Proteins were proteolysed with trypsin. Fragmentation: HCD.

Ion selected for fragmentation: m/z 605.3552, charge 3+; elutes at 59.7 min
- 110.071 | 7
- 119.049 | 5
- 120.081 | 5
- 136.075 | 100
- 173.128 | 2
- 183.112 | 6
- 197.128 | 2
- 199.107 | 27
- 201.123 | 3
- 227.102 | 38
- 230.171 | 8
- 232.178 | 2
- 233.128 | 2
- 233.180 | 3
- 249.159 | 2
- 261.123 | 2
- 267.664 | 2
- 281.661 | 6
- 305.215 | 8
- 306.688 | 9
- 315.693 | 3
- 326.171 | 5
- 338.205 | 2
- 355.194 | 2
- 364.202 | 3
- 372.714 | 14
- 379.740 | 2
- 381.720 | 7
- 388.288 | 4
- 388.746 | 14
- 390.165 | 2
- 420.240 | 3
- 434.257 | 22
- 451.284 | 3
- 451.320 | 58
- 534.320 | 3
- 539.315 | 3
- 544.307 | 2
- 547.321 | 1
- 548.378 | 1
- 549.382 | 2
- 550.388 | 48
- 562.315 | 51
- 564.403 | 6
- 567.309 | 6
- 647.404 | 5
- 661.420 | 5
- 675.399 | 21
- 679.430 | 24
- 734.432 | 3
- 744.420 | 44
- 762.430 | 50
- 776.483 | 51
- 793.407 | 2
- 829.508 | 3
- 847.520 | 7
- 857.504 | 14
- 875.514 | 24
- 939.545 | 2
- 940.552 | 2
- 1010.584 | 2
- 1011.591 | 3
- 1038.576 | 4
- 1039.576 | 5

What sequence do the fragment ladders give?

The neutral mass calculated from the precursor m/z 605.3552 and charge 3+ is 1813.044 Da.

y-ion ladder, read starting at the C-terminus, from H2O plus a proton (19.018):
y1 451.320: +432.302 = K(+304.21)
y2 550.388: +99.068 = V
y3 679.430: +129.042 = E
y4 776.483: +97.053 = P
y5 939.545: +163.062 = Y
What remains between the final y ion and the whole peptide (MH+)? 874.51 = an open gap

b fragments, read from the N-terminus, starting with one proton (1.007):
b1 434.257: +433.250 = E with the terminal +304.21
b2 562.315: +128.058 = Q
b3 675.399: +113.084 = L/I
b4 762.430: +87.031 = S
b5 875.514: +113.084 = L/I
b6 1038.576: +163.062 = Y

Matched peptide: [+304.2071]-EQISLYPEVK[+304.2071]. Calculated mass: 1813.048 Da. Caveat: nothing in these steps tells L from I.

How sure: very high, 99%
Marked peaks: 451.320 -> y1 +K[+304.2071], 550.388 -> y2 +V, 679.430 -> y3 +E, 776.483 -> y4 +P, 388.746 -> y4++, 939.545 -> y5 +Y, 434.257 -> b1 +[+304.2071]-E, 562.315 -> b2 +Q, 675.399 -> b3 +I, 762.430 -> b4 +S, 875.514 -> b5 +L, 1038.576 -> b6 +Y, 661.420 -> y3-H2O, 379.740 -> y4-H2O++, 544.307 -> b2-H2O, 744.420 -> b4-H2O, 857.504 -> b5-H2O, 534.320 -> a2, 647.404 -> a3, 734.432 -> a4, 847.520 -> a5, 1010.584 -> a6, 173.128 -> internal-IS-CO, 183.112 -> internal-IS-H2O, 199.107 -> internal-PE-CO, 201.123 -> internal-IS, 227.102 -> internal-PE, 233.128 -> internal-YP-CO, 261.123 -> internal-YP, 326.171 -> internal-PEV, 390.165 -> internal-YPE, 136.075 -> immonium Y, 305.215 -> tag ion